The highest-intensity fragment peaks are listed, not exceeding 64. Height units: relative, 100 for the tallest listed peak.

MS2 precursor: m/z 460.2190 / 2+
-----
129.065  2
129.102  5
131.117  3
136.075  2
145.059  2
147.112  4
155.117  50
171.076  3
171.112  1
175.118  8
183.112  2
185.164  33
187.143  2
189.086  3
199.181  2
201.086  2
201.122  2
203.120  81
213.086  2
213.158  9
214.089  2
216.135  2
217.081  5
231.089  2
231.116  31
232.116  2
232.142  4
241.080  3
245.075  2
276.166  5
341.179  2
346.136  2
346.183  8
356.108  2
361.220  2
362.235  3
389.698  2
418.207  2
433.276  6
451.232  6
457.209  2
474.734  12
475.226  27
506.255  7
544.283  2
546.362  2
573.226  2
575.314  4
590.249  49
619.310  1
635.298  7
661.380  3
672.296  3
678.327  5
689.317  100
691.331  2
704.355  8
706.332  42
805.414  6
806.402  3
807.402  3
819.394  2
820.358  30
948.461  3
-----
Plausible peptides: {"VMVDENGR": 0.99}
Modified residues: none
Chemical formula: C36H62N12O14S
Calculated mass: 918.4229 Da
Mass error: +0.6 ppm
Cleavages seen: 7 of 7
Organism: Caenorhabditis elegans
Order not fixed by the main ion series: none
Ions assigned:
-----
129.065  2 (unknown)
129.102  5 (unknown)
131.117  3 (unknown)
136.075  2 (unknown)
145.059  2 (unknown)
147.112  4 (unknown)
155.117  50 (unknown)
171.076  3 (unknown)
171.112  1 (unknown)
175.118  8 (y1)
183.112  2 (unknown)
185.164  33 (unknown)
187.143  2 (unknown)
189.086  3 (unknown)
199.181  2 (unknown)
201.086  2 (unknown)
201.122  2 (unknown)
203.120  81 (a2)
213.086  2 (unknown)
213.158  9 (unknown)
214.089  2 (unknown)
216.135  2 (unknown)
217.081  5 (int(DE-CO))
231.089  2 (unknown)
231.116  31 (b2)
232.116  2 (unknown)
232.142  4 (y2)
241.080  3 (unknown)
245.075  2 (int(DE))
276.166  5 (unknown)
341.179  2 (unknown)
346.136  2 (unknown)
346.183  8 (y3)
356.108  2 (unknown)
361.220  2 (unknown)
362.235  3 (unknown)
389.698  2 (unknown)
418.207  2 (unknown)
433.276  6 (unknown)
451.232  6 (unknown)
457.209  2 (y4-H2O)
474.734  12 (unknown)
475.226  27 (y4)
506.255  7 (unknown)
544.283  2 (unknown)
546.362  2 (unknown)
573.226  2 (y5-NH3)
575.314  4 (unknown)
590.249  49 (y5)
619.310  1 (unknown)
635.298  7 (unknown)
661.380  3 (unknown)
672.296  3 (y6-NH3)
678.327  5 (unknown)
689.317  100 (y6)
691.331  2 (unknown)
704.355  8 (unknown)
706.332  42 (unknown)
805.414  6 (unknown)
806.402  3 (unknown)
807.402  3 (unknown)
819.394  2 (unknown)
820.358  30 (y7)
948.461  3 (unknown)
-----

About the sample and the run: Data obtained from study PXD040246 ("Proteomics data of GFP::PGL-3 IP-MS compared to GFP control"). This one is from Caenorhabditis elegans. Recorded for this sample: material: embryos; treatment: heat stress (26 °C); extract: GFP-Trap immunoprecipitation. enzyme=trypsin. Mass spectrometer: Orbitrap Exploris 480. Fragmentation method: HCD.